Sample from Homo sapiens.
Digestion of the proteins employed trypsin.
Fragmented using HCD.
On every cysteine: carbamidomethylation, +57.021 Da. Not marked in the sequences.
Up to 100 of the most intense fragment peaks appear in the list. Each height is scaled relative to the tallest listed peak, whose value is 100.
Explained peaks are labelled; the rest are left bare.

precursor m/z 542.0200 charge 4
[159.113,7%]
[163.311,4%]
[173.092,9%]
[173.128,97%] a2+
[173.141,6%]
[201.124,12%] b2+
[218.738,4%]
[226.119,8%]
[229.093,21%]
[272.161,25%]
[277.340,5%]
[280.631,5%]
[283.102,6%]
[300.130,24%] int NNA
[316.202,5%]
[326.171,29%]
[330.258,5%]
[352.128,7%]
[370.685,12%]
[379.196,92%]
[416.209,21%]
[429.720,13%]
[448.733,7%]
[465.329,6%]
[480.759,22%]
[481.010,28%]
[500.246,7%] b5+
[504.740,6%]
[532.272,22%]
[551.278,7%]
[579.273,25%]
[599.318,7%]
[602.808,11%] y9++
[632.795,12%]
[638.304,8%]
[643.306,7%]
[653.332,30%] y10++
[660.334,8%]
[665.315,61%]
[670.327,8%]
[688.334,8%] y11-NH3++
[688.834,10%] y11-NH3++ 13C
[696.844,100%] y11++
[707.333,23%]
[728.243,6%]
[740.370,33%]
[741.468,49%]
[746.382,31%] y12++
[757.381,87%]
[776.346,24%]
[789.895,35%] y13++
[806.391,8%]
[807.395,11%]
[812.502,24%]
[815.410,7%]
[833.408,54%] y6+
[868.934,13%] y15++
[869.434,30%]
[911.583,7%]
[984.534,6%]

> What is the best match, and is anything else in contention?
1. SINNASSVSTSQRICCRPK [almost certain]

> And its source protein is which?
Zinc finger protein 28 (ZNF28, P17035), residues 167 to 185; the same sequence is also encoded elsewhere (other genes: 1).

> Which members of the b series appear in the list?
b2 and b5.

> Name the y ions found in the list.
y6, y9, y10, y11, y12, y13 and y15.

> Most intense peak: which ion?
The ion observed at m/z 696.844 is y11++. It represents the last 11 residues (STSQRICCRPK), charge 2+.